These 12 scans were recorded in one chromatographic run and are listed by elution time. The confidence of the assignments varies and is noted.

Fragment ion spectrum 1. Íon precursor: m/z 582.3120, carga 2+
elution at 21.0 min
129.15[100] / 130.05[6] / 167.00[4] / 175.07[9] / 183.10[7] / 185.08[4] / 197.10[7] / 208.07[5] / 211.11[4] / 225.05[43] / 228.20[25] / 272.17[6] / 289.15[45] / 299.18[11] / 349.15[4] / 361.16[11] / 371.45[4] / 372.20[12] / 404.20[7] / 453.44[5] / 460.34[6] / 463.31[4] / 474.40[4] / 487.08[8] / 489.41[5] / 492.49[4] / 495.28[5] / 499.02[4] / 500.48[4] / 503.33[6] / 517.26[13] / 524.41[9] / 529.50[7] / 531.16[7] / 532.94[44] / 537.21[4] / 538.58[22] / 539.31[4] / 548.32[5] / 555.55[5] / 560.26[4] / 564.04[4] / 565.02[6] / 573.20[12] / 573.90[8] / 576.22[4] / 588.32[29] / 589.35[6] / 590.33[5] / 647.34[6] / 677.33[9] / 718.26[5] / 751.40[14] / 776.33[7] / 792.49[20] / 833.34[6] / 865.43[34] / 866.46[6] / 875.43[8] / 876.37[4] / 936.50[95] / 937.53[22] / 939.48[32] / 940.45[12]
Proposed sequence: VKANYALN[Deamidated]NR
Confidence in the match: 99%
Modifications: deamidation on N8
Calculated mass: 1162.6095 Da
Precursor error: -0.0 ppm
Share of listed intensity explained: 48%
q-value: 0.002
Order taken from the database: none
Ions assigned: 175.07 y1 | 289.15 y2 | 404.20 y3 | 517.26 y4 | 588.32 y5 | 751.40 y6 | 865.43 y7 | 936.50 y8 | 532.94 y9++ | 228.20 b2 | 299.18 b3 | 576.22 b5 | 647.34 b6 | 875.43 b8 | 272.17 y2-NH3 | 211.11 b2-NH3 | 548.32 a5 | 573.20 parent-H2O++ | 589.35 y5 iso1 | 866.46 y7 iso1 | 876.37 b8 iso1 | 937.53 y8 iso1

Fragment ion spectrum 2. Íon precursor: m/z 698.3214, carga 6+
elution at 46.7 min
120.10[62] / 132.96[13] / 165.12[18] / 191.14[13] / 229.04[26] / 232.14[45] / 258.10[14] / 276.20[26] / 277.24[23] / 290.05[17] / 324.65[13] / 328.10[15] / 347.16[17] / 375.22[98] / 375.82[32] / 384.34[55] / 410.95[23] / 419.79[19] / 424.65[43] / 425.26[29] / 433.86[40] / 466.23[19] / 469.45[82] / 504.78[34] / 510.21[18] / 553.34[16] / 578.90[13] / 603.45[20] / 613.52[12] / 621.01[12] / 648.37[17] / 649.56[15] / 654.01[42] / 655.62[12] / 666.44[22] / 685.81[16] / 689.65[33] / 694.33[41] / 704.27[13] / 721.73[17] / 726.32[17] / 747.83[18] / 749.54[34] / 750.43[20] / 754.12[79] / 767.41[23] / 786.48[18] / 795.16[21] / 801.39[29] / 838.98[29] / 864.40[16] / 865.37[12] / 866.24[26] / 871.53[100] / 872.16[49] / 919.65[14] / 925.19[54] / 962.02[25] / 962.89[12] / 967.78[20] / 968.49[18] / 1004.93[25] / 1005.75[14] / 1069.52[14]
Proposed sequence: RGHDSLTVAAFQEC[Carbamidomethyl]PNC[Carbamidomethyl]GELKRPHNLC[Carbamidomethyl]TAC[Carbamidomethyl]GHYN[Deamidated]GR via the M+1 peak
Confidence in the match: 90%
Modifications: carbamidomethylation on C14, carbamidomethylation on C17, carbamidomethylation on C27, carbamidomethylation on C30 and deamidation on N34
Calculated mass: 4182.8742 Da
Share of listed intensity explained: 32%
Order taken from the database: R1-D4, F11-C14, P15-A29, G31-H32, G35-R36
Ions assigned: 232.14 y2 | 347.16 y3 | 510.21 y4 | 704.27 y6 | 864.40 y7 | 871.53 y22+++ | 466.23 b4 | 553.34 b5 | 666.44 b6 | 767.41 b7 | 384.34 b7++ | 433.86 b8++ | 469.45 b9++ | 504.78 b10++ | 648.37 b6-H2O | 120.10 Imm-F

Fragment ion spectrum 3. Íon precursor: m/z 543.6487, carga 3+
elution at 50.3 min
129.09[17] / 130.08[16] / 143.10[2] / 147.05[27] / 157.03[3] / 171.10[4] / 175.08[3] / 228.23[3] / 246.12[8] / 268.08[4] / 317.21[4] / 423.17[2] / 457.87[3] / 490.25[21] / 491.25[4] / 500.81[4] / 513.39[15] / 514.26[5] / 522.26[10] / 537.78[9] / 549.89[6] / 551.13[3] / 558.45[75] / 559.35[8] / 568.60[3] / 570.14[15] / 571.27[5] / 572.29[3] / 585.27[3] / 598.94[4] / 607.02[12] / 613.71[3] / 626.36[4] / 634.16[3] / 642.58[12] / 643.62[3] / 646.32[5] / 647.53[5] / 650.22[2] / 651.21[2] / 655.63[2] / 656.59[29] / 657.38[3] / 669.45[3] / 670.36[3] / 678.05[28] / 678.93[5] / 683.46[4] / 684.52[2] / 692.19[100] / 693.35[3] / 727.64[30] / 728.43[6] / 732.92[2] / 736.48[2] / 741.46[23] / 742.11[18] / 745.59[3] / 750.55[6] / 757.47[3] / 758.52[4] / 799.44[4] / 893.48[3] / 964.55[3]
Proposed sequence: RFADVGVVRDPVAVK via the M+1 peak
Confidence in the match: 99%
Modifications: none
Calculated mass: 1626.9206 Da
Share of listed intensity explained: 63%
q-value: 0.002
Order taken from the database: F2-D4, V5-G6, V8-R9
Ions assigned: 147.05 y1 | 246.12 y2 | 317.21 y3 | 513.39 y5 | 570.14 y11++ | 736.48 y14++ | 490.25 b4 | 646.32 b6 | 745.59 b7 | 500.81 b9++ | 558.45 b10++ | 607.02 b11++ | 656.59 b12++ | 692.19 b13++ | 741.46 b14++ | 727.64 y14-H2O++ | 129.09 a1 or y1-H2O | 491.25 b4 iso1 | 514.26 y5 iso1

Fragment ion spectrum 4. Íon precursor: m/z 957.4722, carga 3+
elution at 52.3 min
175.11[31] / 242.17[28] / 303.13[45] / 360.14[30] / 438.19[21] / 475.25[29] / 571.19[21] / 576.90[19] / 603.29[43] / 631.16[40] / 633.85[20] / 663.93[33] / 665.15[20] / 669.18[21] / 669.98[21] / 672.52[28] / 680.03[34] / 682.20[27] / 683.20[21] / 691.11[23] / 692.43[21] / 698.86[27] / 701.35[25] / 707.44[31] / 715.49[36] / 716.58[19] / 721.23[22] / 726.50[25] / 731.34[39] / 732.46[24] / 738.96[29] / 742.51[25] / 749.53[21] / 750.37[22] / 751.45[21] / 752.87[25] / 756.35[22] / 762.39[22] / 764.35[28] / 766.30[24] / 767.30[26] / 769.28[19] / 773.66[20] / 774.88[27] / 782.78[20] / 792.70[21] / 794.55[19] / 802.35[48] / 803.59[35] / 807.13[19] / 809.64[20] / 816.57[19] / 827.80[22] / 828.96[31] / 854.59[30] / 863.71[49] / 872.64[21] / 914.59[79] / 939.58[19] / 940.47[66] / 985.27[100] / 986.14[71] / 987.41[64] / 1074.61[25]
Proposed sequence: LQQTDGTAKQALAEAQAASGQAQQN[Deamidated]GQR
Confidence in the match: 95%
Modifications: deamidation on N25
Calculated mass: 2869.3914 Da
Precursor error: +1.2 ppm
Share of listed intensity explained: 27%
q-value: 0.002
Order taken from the database: L1-Q2, Q3-A13, E14-A17, G20-Q21
Ions assigned: 175.11 y1 | 303.13 y2 | 360.14 y3 | 475.25 y4 | 603.29 y5 | 731.34 y6 | 802.35 y7 | 987.41 y9 | 1074.61 y10 | 242.17 b2 | 663.93 b13++ | 863.71 b17++ | 854.59 b17-H2O++ | 732.46 y6 iso1

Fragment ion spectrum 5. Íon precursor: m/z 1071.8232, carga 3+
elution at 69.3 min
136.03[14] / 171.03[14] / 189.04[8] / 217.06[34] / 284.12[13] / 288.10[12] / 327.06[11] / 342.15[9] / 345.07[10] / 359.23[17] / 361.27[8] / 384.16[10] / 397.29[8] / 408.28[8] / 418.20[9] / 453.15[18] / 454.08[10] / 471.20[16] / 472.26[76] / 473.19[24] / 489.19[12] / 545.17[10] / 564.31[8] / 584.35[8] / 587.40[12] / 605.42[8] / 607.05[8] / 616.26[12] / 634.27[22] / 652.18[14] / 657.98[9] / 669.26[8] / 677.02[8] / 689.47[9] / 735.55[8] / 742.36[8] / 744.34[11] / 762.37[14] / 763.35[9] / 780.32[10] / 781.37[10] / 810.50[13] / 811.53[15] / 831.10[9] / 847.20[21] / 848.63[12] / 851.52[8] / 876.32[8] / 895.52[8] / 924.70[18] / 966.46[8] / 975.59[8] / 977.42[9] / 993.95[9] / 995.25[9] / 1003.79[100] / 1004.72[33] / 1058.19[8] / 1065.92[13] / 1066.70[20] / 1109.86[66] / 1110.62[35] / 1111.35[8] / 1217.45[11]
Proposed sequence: TDAGGSYQGGTPDGTRPGVFYYN[Deamidated]TYDLPSR
Confidence in the match: 80%
Close rivals: TDAGGSYQGGTPDGTRPGVFYYNTYDLPSR via the M+1 peak (confidence 10%)
Ions assigned for the first candidate: 359.23 y3 | 472.26 y4 | 587.40 y5 | 851.52 y7 | 966.46 y8 | 975.59 y16++ | 1003.79 y17++ | 1109.86 y19++ | 1217.45 y22++ | 217.06 b2 | 288.10 b3 | 345.07 b4 | 489.19 b6 | 652.18 b7 | 780.32 b8 | 342.15 y3-NH3 | 384.16 b5-H2O | 471.20 b6-H2O | 634.27 b7-H2O | 762.37 b8-H2O | 876.32 b10-H2O | 977.42 b11-H2O | 189.04 a2 | 995.25 b11 or y17-H2O++ | 1065.92 parent-H2O+++ | 136.03 Imm-Y | 473.19 y4 iso1 | 763.35 b8-H2O iso1

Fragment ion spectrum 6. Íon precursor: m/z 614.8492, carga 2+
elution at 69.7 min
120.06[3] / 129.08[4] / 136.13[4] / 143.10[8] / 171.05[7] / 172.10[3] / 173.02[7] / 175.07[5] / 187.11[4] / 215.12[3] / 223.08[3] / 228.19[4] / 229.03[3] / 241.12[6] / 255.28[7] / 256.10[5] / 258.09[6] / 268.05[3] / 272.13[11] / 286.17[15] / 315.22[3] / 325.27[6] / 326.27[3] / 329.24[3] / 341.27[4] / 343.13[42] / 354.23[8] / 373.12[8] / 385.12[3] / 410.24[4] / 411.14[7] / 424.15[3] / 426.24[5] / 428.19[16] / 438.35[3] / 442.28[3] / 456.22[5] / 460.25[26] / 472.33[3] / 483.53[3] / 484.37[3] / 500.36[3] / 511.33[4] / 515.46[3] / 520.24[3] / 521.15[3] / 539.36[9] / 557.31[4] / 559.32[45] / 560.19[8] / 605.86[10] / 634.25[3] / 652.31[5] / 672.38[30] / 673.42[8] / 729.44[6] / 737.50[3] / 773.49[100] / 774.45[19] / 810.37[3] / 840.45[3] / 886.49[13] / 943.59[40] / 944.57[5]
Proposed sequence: N[Deamidated]GLGITIVSTPR
Confidence in the match: 99%
Modifications: deamidation on N1
Calculated mass: 1227.6823 Da
Precursor error: +1.3 ppm
Share of listed intensity explained: 74%
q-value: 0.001
Order taken from the database: N1-G2
Ions assigned: 175.07 y1 | 272.13 y2 | 373.12 y3 | 460.25 y4 | 559.32 y5 | 672.38 y6 | 773.49 y7 | 886.49 y8 | 943.59 y9 | 173.02 b2 | 286.17 b3 | 343.13 b4 | 456.22 b5 | 557.31 b6 | 442.28 y4-H2O | 268.05 b3-H2O | 539.36 b6-H2O | 652.31 b7-H2O | 258.09 a3 | 315.22 a4 | 428.19 a5 | 605.86 parent-H2O++ | 560.19 y5 iso1 | 673.42 y6 iso1 | 774.45 y7 iso1 | 944.57 y9 iso1

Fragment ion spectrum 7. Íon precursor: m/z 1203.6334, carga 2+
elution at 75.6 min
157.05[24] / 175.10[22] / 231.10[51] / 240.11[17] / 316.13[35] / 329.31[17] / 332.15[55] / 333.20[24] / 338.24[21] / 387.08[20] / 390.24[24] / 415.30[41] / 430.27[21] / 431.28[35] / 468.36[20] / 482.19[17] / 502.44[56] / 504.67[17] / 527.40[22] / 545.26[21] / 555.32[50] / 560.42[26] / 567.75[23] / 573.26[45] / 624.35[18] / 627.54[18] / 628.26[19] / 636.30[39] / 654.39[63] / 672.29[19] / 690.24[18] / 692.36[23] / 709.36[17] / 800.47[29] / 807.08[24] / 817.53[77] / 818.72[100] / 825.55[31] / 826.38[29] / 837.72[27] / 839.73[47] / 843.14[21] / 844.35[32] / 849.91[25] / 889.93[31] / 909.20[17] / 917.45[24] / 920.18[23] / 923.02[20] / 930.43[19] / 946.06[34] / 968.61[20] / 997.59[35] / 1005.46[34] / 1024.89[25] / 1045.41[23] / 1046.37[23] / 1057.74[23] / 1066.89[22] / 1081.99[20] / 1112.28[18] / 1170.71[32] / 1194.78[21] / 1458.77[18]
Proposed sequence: SPMVGTVYLSAEPGAKPFAAVGQK via the M+1 peak
Confidence in the match: 90%
Modifications: none
Calculated mass: 2404.2461 Da
Share of listed intensity explained: 33%
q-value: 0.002
Order taken from the database: S1-M3, G5-V7, Y8-E12, P13-K16, P17-A19, G22-K24
Ions assigned: 332.15 y3 | 431.28 y4 | 502.44 y5 | 817.53 y8 | 1170.71 y12 | 316.13 b3 | 415.30 b4 | 672.29 b7 | 800.47 y8-NH3 | 654.39 b7-H2O | 930.43 b9-H2O | 157.05 a2 | 387.08 a4 | 545.26 a6 | 555.32 b6-H2O or y6-H2O | 573.26 y6 or b6

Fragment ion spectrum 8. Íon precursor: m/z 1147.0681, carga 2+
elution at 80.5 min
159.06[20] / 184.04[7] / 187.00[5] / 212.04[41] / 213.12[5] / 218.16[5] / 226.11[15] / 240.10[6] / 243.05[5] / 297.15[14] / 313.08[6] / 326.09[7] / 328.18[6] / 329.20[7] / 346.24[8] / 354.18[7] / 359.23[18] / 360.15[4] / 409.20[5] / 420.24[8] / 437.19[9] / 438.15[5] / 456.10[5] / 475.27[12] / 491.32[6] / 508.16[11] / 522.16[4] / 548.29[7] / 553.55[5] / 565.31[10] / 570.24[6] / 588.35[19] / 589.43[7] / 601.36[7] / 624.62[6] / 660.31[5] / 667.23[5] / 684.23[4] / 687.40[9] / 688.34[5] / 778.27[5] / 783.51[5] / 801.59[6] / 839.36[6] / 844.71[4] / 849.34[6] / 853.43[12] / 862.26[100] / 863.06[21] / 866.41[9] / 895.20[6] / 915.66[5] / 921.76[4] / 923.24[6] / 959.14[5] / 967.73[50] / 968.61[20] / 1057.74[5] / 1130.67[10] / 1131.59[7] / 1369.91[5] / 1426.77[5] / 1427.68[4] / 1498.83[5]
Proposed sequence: DGWPNPQAGPAASGADIVLEQAK via the M+1 peak
Confidence in the match: 99%
Modifications: none
Calculated mass: 2291.1182 Da
Share of listed intensity explained: 55%
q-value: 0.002
Order taken from the database: D1-W3, Q7-A8, G9-A11, S13-A15, D16-I17, A22-K23
Ions assigned: 218.16 y2 | 346.24 y3 | 475.27 y4 | 588.35 y5 | 687.40 y6 | 915.66 y8 | 1130.67 y11 | 601.36 y12++ | 1426.77 y15 | 862.26 y18++ | 967.73 y20++ | 359.23 b3 | 456.10 b4 | 570.24 b5 | 667.23 b6 | 866.41 b8 | 328.18 y3-H2O | 329.20 y3-NH3 | 783.51 y7-NH3 | 778.27 b7-NH3 | 849.34 b8-NH3 | 853.43 y18-H2O++ or y18-NH3++ | 159.06 Imm-W | 360.15 b3 iso1 | 589.43 y5 iso1 | 688.34 y6 iso1 | 1131.59 y11 iso1 | 1427.68 y15 iso1

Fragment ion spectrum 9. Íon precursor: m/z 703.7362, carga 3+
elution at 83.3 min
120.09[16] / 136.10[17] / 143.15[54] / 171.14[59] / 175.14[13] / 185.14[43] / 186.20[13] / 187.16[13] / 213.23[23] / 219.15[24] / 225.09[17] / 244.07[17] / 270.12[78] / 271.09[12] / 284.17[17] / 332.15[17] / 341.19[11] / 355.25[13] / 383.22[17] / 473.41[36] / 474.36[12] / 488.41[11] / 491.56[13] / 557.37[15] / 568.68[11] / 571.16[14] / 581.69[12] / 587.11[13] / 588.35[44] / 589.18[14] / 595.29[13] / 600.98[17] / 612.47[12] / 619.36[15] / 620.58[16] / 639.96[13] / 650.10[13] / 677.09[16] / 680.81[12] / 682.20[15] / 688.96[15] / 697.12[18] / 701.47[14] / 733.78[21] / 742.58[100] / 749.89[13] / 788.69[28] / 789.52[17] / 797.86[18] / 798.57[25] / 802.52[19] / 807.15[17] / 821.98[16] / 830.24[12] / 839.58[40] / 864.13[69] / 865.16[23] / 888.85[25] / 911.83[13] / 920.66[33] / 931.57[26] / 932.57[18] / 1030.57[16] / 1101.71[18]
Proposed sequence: GIVLNEPSVVAVETIN[Deamidated]GIKR
Confidence in the match: 95%
Modifications: deamidation on N16
Calculated mass: 2108.1841 Da
Precursor error: +1.3 ppm
Share of listed intensity explained: 47%
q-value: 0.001
Order taken from the database: G1-I2, P7-V9, G17-K19
Ions assigned: 175.14 y1 | 473.41 y4 | 588.35 y5 | 701.47 y6 | 802.52 y7 | 931.57 y8 | 1030.57 y9 | 1101.71 y10 | 600.98 y11++ | 742.58 y14++ | 807.15 y15++ | 864.13 y16++ | 920.66 y17++ | 171.14 b2 | 270.12 b3 | 383.22 b4 | 143.15 a2 | 474.36 y4 iso1 | 589.18 y5 iso1 | 932.57 y8 iso1

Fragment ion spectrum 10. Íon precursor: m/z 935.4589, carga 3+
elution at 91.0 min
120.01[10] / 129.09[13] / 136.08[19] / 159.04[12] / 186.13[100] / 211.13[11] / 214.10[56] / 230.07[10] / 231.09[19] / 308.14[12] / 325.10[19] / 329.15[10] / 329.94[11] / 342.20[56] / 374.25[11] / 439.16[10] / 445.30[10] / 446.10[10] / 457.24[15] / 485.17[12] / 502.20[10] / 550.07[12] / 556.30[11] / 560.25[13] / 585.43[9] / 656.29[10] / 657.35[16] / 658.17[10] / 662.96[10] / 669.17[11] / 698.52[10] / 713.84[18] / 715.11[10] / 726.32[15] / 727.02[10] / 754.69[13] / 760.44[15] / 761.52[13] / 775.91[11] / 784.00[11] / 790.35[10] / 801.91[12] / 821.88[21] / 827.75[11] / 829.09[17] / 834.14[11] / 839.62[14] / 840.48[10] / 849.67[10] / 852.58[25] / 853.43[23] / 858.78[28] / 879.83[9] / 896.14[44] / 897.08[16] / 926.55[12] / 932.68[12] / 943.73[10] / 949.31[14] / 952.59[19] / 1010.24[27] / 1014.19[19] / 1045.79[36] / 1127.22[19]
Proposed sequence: NVQPLYADLSTGGFAIAHN[Deamidated]GNISNAMK
Confidence in the match: 90%
Close rivals: NVQPLYADLSTGGFAIAHNGN[Deamidated]ISNAMK (confidence 5%)
Modifications: deamidation on N19
Calculated mass: 2803.3599 Da
Precursor error: -1.8 ppm
Share of listed intensity explained: 47%
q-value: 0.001
Order taken from the database: N1-V2, G12-H18, N19-I22, S23-K27
Ions assigned for the first candidate: 550.07 y5 | 949.31 y9 | 801.91 y16++ | 852.58 y17++ | 896.14 y18++ | 952.59 y19++ | 1010.24 y20++ | 1045.79 y21++ | 1127.22 y22++ | 821.88 y24+++ | 214.10 b2 | 342.20 b3 | 439.16 b4 | 129.09 y1-H2O | 325.10 b3-NH3 | 186.13 a2 | 120.01 Imm-F | 136.08 Imm-Y

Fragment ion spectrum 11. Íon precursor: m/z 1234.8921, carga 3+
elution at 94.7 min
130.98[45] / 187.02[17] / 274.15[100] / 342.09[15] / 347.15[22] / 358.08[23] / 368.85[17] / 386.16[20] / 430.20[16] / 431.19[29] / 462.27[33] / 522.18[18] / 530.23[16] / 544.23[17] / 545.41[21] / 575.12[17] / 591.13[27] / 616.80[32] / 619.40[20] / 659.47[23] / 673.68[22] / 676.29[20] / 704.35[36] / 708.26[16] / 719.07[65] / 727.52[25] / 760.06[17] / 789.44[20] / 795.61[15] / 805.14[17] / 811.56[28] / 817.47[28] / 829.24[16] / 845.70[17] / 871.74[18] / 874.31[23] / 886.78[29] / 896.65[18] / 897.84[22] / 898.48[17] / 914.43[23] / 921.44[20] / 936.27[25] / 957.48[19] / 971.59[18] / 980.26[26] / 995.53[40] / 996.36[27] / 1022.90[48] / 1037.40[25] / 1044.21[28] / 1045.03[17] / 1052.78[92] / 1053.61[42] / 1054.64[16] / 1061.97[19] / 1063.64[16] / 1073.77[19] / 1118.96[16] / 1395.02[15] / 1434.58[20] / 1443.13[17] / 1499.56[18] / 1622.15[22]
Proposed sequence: LC[Carbamidomethyl]WDEIGYIQFGDNPGRNEPGSGEINYANVC[Carbamidomethyl]R via the M+2 peak
Confidence in the match: 70%
Close rivals: LC[Carbamidomethyl]WDEIGYIQFGDN[Deamidated]PGRNEPGSGEINYANVC[Carbamidomethyl]R via the M+1 peak (confidence 15%); other (confidence 15%)
Ions assigned for the first candidate: 619.40 y5 | 896.65 y7 | 719.07 y13++ | 995.53 y18++ | 1052.78 y19++ | 1443.13 y26++ | 1499.56 y27++ | 274.15 b2 | 575.12 b4 | 704.35 b5 | 817.47 b6 | 874.31 b7 | 1037.40 b8 | 530.23 y4-H2O | 676.29 a5 | 789.44 a6

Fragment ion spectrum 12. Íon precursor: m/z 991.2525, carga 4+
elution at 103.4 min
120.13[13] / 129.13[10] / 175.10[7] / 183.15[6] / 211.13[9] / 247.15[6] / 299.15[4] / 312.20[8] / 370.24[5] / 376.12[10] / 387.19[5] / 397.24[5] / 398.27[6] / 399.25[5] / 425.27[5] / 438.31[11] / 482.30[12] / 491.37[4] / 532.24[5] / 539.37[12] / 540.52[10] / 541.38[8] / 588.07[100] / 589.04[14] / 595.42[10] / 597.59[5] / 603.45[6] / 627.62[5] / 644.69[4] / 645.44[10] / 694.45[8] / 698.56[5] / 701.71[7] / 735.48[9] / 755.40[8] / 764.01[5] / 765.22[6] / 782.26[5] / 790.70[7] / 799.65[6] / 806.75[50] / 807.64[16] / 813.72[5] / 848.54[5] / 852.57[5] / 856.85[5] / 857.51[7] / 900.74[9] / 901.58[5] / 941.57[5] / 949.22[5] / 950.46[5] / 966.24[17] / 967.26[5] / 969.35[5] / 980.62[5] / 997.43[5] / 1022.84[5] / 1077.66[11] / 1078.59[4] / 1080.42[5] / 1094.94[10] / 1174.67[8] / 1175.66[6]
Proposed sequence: MDEMKGGTFTISNGGVFGSLMSTPIINPPQSAVLGLHR via the M+2 peak
Confidence in the match: 80%
Close rivals: MDEMKGGTFTISNGGVFGSLMSTPIIN[Deamidated]PPQSAVLGLHR via the M+1 peak (confidence 10%); MDEMKGGTFTISN[Deamidated]GGVFGSLMSTPIINPPQSAVLGLHR via the M+1 peak (confidence 10%)
Ions assigned for the first candidate: 175.10 y1 | 312.20 y2 | 425.27 y3 | 482.30 y4 | 595.42 y5 | 694.45 y6 | 852.57 y8 | 980.62 y9 | 1077.66 y10 | 539.37 y10++ | 1174.67 y11 | 588.07 y11++ | 806.75 y15++ | 900.74 y17++ | 966.24 y18++ | 1022.84 y19++ | 1094.94 y21++ | 247.15 b2 | 376.12 b3 | 997.43 b9 | 735.48 b14++ | 764.01 b15++ | 1080.42 b10-H2O | 120.13 Imm-F | 1078.59 y10 iso1 | 1175.66 y11 iso1

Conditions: Species in the dataset: Rhizobium sp. Leaf68 and Sphingomonas sp. Leaf257. Enzyme: trypsin. Fragmentation by HCD; spectra measured on Orbitrap Fusion. Low-resolution MS/MS; allow 0.5 m/z on fragment masses.